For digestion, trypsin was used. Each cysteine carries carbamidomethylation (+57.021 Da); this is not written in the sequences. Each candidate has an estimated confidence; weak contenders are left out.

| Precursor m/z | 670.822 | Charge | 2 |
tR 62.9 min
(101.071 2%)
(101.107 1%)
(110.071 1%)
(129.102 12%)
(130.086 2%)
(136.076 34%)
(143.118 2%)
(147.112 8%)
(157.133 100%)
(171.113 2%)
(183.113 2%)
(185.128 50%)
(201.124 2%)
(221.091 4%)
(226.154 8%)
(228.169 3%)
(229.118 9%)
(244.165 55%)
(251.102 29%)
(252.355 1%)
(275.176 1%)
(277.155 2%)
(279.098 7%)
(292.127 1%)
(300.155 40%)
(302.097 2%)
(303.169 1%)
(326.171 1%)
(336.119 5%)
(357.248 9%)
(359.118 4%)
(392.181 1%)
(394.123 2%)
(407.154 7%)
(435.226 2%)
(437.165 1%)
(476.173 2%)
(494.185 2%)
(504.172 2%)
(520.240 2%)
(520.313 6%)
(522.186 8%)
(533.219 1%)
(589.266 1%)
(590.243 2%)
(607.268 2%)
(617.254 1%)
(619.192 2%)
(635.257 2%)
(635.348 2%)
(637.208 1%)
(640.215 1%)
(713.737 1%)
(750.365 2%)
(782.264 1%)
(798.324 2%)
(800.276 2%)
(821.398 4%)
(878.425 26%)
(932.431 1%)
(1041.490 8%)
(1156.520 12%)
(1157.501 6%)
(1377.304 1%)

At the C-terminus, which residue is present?
K = lysine.

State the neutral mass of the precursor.
The calculation (m/z − 1.00728) × 2 returns 1339.629 Da.

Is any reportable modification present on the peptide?
No.

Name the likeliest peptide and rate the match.
ALDYGADDYLPK 0.99

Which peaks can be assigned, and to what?
| m/z | ion |
|---|---|
| 101.107 | Imm-K |
| 129.102 | y1-H2O |
| 130.086 | y1-NH3 |
| 136.076 | Imm-Y |
| 147.112 | y1 |
| 157.133 | a2 |
| 185.128 | b2 |
| 201.124 | int. LD-CO |
| 221.091 | int. YG |
| 226.154 | y2-H2O |
| 229.118 | int. LD |
| 244.165 | y2 |
| 251.102 | int. DY-CO |
| 277.155 | int. YL |
| 279.098 | int. DY |
| 292.127 | int. YGA |
| 300.155 | b3 |
| 302.097 | int. ADD |
| 336.119 | int. DYG |
| 357.248 | y3 |
| 359.118 | int. GADD |
| 392.181 | int. LDY |
| 394.123 | int. DDY |
| 407.154 | int. DYGA |
| 520.240 | b5 |
| 520.313 | y4 |
| 750.365 | y6 |
| 821.398 | y7 |
| 878.425 | y8 |
| 1041.490 | y9 |
| 1156.520 | y10 |

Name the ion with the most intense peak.
The ion observed at m/z 157.133 is a2. It represents the first 2 residues (AL), charge 1+, minus CO.

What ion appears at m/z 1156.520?
What appears at m/z 1156.520 is y10, namely the last 10 residues (DYGADDYLPK), charge 1+.

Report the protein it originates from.
Transcriptional regulatory protein ArsR (arsR, O24973, Helicobacter pylori), residues 90 to 101.